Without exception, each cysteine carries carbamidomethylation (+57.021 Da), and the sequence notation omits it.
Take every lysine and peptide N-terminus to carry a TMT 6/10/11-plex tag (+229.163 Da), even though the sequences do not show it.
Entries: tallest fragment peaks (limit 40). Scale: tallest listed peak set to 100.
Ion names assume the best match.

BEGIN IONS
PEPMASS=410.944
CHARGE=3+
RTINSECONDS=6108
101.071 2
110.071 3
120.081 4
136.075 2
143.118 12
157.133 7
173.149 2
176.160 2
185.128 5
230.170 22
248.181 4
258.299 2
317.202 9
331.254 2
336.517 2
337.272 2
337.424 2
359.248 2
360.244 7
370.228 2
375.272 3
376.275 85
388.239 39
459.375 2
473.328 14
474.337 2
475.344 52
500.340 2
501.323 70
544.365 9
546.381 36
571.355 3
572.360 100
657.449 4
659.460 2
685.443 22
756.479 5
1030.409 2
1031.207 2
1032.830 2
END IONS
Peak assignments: y1 +K at 376.275, y2 +V at 475.344, y3 +A at 546.381, y4 +L at 659.460, b1 +S at 317.202, b2 +A at 388.239, b3 +L at 501.323, b4 +A at 572.360, b5 +L at 685.443, b6 +A at 756.479, y1-NH3 at 359.248, b2-H2O at 370.228, a2 at 360.244, a3 at 473.328, a4 at 544.365, a5 at 657.449, int. AL-CO at 157.133, int. AL at 185.128, tag ion at 230.170
Peptide candidates:
* SALALAVK, confident, 99%
Formula: C51[13C]8H105N11[15N]2O14
Explained intensity: 90%
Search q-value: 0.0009
Measured neutral mass: 1229.810 Da
Order taken from the database: none

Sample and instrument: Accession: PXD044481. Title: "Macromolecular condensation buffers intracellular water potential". The material is from Mus musculus. Sample details: material: primary lung fibroblasts; tmt channels: control, hypoosmotic, hyperosmotic, low temperature, high temperature (duplicates) mixed in one run. Peptides were generated by digestion with trypsin. Mass spectrometer: Q Exactive. Fragmentation method: HCD.